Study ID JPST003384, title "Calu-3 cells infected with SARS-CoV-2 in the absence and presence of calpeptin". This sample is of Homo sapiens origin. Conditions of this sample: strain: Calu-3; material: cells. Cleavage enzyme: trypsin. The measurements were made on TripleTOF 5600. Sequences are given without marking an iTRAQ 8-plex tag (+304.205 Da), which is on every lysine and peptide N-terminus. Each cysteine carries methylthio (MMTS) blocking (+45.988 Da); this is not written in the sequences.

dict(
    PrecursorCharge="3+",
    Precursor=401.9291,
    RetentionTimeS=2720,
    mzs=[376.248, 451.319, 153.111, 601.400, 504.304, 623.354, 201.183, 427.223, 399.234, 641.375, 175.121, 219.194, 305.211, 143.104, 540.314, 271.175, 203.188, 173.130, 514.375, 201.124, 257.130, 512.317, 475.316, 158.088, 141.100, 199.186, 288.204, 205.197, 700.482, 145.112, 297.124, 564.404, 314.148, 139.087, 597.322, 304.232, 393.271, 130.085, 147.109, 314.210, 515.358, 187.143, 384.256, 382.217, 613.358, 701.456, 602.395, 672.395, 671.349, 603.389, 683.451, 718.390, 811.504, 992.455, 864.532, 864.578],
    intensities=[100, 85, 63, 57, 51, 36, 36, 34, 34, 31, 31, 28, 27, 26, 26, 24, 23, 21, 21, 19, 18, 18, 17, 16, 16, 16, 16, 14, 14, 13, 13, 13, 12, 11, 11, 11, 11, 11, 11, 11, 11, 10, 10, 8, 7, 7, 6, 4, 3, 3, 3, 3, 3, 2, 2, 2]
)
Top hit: AQVSLLIR
Estimated probability: 99%
Formula: C47[13C]7H98N15[15N]O14
Theoretical neutral mass: 1202.7654 Da
Explained intensity: 34%
Bonds covered: 6 of 7
Organism: Homo sapiens
Measured neutral mass: 1202.765 Da
Order taken from the database: none
Explained peaks: y1 = 175.121, y2-NH3 = 271.175, y2 = 288.204, tag ion = 305.211, int(SLL) = 314.210, b1 = 376.248, y3-NH3 = 384.256, b2 = 504.304, y4 = 514.375, y5 = 601.400, prec^2 = 602.395, b4-H2O = 672.395, y6-NH3 = 683.451, y6 = 700.482, y7-NH3 = 811.504